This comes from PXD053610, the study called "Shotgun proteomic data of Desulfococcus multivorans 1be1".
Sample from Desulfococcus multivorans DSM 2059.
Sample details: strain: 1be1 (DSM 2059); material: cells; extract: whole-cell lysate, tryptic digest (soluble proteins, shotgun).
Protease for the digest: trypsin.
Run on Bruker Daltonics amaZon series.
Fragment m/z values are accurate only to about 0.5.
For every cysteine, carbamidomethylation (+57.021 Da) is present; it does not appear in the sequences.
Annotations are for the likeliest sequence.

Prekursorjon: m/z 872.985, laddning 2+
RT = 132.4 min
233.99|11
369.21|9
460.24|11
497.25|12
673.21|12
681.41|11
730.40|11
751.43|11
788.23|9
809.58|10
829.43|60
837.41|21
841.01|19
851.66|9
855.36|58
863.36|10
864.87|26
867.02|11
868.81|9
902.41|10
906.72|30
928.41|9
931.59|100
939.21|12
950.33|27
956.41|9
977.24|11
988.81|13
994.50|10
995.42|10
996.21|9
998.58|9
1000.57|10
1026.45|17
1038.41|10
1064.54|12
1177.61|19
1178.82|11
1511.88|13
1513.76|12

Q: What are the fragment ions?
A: y2 (233.99) | y4 (460.24) | y6 (751.43) | y9 (1064.54) | y10 (1177.61) | y15++ (837.41) | b4 (369.21) | b5 (497.25) | b7 (681.41) | b10 (994.50) | b14 (1511.88) | precursor-NH3++ (864.87)

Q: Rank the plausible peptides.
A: APEAQALNQAYQLLSK
ID confidence: firm, 99%

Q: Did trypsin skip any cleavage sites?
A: None present.

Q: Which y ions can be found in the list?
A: y2, y4, y6, y9, y10 and y15.

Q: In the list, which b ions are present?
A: b4, b5, b7, b10 and b14.